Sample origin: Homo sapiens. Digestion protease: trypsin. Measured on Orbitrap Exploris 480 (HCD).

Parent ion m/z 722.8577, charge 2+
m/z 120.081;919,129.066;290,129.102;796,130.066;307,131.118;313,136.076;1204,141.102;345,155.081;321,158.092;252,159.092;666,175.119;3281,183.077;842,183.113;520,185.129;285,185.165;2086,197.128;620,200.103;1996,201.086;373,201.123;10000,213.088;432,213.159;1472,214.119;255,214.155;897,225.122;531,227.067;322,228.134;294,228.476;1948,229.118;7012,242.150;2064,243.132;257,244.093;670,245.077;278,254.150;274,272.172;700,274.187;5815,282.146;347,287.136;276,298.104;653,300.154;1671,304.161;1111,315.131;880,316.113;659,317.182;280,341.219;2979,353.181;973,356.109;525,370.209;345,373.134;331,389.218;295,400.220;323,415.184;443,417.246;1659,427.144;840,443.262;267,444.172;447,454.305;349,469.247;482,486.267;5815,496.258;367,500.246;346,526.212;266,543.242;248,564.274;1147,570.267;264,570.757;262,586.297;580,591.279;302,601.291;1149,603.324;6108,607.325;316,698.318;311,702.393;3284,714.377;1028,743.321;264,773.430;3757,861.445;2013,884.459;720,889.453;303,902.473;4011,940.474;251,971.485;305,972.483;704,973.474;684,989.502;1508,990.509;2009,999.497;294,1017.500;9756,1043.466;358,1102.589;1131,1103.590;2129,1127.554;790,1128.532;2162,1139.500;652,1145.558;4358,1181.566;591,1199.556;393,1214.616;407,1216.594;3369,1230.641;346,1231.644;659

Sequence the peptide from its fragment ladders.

The neutral mass of the precursor (m/z 722.8577, 2+) is 1443.701 Da.

In the y series, reading runs from the C-terminus and begins at water plus a proton (19.018):
y1 175.119: +156.101 = R
y2 304.161: +129.042 = E
y3 417.246: +113.085 = L/I
y4 603.324: +186.078 = W
y5 702.393: +99.069 = V
y6 773.430: +71.037 = A
y7 902.473: +129.043 = E
y8 1017.500: +115.027 = D
y9 1145.558: +128.058 = Q
y10 1216.594: +71.036 = A
Between the last y ion and the whole peptide (MH+): 228.11 = a gap that may be D + L/I, or E + V (this step gives no order)

b series, reading in from the N-terminus, initial value a proton (1.007):
b2 229.118: +228.111 = a gap that may be D + L/I, or E + V, or M + P (this step gives no order)
b3 300.154: +71.036 = A
b5 543.242: +243.088 = a gap that may be D + Q, or E + N, or G + W (this step gives no order)
b7 743.321: +200.079 = a gap that may be A + E, or C + P (this step gives no order)

Reading, N- to C-terminus: <228.111>AQDEAVWLER (unresolved stretches are given as masses). L is written for L/I.

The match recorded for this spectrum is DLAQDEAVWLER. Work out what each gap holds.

DL weighs 228.111, for the gap of 228.111.
Its calculated mass is 1443.699 Da, and the precursor gives 1443.701.

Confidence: high, 99%
Fragment ions: 158.09 y1-NH3, 159.09 W immonium, 175.12 y1, 183.08 internal-EA-H2O, 185.13 internal-LA, 200.10 internal-AQ, 201.09 internal-EA, 201.12 a2, 225.12 internal-LE-H2O, 227.07 internal-DE-H2O, 229.12 b2, 243.13 internal-LE, 244.09 internal-QD, 245.08 internal-DE, 282.15 b3-H2O, 287.14 y2-NH3, 298.10 internal-DEA-H2O, 300.15 b3, 304.16 y2, 315.13 internal-AQD, 316.11 internal-DEA, 373.13 internal-QDE, 400.22 y3-NH3, 415.18 internal-DEAV, 417.25 y3, 444.17 internal-AQDE, 500.25 y8-H2O^2+, 526.21 b5-NH3, 543.24 b5, 564.27 y9-H2O^2+, 586.30 y4-NH3, 603.32 y4, 702.39 y5, 743.32 b7, 773.43 y6, 884.46 y7-H2O, 902.47 y7, 999.50 y8-H2O, 1017.50 y8, 1127.55 y9-H2O, 1128.53 y9-NH3, 1145.56 y9, 1216.59 y10